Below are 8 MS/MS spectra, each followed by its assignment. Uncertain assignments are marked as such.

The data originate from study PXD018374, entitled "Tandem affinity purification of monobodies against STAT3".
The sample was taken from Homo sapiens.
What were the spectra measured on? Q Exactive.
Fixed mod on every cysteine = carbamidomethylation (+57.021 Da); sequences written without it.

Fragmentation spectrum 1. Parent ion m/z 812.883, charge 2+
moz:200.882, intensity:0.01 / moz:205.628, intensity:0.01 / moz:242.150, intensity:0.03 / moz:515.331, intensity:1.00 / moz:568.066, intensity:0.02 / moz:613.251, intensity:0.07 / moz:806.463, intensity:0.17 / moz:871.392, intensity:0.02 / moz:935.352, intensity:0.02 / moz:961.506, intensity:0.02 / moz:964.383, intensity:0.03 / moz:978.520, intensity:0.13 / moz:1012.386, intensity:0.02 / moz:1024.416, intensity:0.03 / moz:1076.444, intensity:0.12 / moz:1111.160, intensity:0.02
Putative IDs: none found

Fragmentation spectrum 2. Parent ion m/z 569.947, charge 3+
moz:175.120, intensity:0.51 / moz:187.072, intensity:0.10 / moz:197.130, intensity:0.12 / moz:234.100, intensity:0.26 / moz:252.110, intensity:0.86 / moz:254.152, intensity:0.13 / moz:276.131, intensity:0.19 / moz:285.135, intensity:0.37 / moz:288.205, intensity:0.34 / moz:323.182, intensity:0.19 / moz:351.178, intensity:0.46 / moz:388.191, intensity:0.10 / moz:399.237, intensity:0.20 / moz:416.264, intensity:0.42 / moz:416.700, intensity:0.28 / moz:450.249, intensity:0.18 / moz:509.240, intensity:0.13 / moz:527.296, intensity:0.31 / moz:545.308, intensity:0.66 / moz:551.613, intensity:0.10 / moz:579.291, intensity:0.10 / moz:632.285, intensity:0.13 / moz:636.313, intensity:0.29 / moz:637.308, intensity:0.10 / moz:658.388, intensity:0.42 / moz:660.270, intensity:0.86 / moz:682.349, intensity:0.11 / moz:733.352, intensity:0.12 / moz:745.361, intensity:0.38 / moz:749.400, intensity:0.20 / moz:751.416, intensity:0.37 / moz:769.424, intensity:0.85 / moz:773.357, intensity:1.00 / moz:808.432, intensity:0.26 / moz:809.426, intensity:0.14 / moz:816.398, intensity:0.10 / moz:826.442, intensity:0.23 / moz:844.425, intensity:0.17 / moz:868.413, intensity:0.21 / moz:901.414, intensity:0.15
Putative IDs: no reliable match

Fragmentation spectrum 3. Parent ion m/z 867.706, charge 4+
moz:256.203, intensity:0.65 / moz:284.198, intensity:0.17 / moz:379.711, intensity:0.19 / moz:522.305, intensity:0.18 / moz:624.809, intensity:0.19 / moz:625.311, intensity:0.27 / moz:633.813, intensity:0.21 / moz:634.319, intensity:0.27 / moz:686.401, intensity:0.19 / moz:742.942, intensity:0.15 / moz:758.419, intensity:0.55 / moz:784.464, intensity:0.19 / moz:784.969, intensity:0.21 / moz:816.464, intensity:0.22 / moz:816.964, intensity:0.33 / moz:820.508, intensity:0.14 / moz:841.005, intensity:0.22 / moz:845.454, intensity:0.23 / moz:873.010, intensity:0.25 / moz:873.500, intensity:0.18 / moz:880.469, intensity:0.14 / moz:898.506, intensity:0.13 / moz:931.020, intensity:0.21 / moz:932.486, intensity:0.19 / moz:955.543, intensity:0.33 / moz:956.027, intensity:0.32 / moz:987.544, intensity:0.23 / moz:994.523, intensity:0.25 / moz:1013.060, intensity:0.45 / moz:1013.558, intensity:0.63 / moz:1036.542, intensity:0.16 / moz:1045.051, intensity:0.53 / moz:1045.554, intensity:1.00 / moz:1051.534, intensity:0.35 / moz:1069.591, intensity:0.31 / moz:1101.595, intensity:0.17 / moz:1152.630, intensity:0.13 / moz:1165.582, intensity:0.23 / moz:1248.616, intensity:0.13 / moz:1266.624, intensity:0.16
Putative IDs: no confident match

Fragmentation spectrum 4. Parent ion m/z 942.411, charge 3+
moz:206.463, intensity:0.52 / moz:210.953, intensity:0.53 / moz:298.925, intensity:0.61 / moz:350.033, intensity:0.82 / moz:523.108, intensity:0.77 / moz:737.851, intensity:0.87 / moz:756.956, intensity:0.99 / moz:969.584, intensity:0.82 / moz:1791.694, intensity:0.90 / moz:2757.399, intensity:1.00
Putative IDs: not identified

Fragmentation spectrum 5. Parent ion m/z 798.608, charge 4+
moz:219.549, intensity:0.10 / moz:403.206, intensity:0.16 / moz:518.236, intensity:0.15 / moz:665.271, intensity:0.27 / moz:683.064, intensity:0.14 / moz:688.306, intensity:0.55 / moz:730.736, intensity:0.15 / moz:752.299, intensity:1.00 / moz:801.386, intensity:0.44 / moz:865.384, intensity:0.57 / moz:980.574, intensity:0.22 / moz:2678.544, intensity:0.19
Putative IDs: no confident match

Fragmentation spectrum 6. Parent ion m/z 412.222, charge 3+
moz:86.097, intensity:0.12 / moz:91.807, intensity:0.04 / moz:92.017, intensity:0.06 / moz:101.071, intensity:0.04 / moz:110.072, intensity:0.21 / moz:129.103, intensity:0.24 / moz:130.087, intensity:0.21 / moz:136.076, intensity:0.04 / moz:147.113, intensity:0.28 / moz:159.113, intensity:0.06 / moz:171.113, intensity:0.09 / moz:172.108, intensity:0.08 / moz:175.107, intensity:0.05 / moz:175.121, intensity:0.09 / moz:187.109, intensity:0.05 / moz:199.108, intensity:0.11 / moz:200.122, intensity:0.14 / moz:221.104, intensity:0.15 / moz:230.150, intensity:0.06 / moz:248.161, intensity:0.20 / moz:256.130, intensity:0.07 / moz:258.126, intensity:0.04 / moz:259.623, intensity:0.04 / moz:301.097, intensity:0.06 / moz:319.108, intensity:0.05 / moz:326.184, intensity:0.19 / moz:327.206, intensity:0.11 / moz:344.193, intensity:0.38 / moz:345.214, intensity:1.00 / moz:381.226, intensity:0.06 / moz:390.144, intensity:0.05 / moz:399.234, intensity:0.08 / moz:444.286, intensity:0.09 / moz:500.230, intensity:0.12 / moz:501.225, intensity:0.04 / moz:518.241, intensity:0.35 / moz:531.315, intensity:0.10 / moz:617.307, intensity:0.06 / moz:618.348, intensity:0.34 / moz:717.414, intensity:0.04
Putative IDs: not identified

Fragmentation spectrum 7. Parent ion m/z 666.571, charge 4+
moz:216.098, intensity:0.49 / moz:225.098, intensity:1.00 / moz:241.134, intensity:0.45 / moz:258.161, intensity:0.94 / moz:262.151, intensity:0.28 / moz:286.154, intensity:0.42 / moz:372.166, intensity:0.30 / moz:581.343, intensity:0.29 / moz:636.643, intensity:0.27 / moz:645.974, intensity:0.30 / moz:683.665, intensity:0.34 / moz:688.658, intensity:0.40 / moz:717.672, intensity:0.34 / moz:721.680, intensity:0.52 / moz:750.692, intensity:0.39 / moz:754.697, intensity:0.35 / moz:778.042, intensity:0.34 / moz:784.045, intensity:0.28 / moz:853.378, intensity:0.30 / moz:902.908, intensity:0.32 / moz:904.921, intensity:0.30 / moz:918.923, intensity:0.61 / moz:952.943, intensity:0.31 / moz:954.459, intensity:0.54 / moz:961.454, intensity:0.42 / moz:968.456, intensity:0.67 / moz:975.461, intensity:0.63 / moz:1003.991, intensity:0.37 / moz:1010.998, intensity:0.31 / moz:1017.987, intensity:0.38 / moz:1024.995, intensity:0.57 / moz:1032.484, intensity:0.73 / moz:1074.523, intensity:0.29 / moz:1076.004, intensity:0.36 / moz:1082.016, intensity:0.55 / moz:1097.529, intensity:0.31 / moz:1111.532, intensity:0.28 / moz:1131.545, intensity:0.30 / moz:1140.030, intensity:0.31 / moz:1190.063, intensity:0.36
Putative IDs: none found

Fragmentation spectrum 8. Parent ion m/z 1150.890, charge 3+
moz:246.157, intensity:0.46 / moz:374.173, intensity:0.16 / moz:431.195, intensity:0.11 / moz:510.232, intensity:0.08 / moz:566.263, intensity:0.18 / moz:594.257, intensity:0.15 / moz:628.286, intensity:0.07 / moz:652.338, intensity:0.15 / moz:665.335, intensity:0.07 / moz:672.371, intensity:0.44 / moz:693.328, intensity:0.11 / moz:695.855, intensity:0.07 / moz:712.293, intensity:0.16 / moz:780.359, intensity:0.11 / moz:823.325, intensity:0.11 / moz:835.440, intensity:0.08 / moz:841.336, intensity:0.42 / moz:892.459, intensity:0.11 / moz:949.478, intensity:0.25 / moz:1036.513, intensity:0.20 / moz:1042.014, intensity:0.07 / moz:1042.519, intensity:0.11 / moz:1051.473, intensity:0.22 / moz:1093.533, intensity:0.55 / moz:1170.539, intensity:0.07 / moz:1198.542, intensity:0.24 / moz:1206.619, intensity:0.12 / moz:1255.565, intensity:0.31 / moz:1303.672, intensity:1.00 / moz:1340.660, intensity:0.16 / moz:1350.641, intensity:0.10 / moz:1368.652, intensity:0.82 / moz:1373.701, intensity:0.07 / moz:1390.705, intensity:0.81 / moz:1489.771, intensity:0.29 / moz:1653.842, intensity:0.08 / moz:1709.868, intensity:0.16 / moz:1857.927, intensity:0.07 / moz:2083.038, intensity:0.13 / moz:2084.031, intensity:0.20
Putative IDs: no reliable match